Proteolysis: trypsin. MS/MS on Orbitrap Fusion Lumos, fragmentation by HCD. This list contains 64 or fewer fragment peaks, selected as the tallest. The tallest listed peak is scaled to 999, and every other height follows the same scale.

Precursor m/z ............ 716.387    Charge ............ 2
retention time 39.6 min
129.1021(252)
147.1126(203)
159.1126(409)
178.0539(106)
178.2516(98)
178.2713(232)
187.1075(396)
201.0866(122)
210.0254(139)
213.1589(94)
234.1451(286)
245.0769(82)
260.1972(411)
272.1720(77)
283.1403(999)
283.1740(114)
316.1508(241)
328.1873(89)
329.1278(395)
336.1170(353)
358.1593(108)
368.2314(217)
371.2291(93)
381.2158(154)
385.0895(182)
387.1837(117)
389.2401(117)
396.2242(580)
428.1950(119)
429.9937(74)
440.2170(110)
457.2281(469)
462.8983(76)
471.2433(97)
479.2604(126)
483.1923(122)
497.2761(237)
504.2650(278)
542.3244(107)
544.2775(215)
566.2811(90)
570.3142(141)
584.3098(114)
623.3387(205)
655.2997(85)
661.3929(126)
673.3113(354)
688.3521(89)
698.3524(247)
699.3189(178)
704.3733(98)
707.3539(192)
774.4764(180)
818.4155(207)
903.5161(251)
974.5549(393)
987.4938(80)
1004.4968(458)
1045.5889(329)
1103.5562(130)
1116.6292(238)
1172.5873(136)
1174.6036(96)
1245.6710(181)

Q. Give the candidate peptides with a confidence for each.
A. SVEAAAELSAKDLK [99%]

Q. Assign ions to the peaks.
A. y1-H2O (129.10) | y1 (147.11) | a2 (159.11) | b2 (187.11) | y2 (260.20) | b3 (316.15) | b4 (387.18) | b5-H2O (440.22) | y12^2+ (623.34) | y6 (661.39) | y7 (774.48) | y8 (903.52) | y9 (974.55) | y10 (1045.59) | y11 (1116.63) | b12 (1172.59) | y12 (1245.67)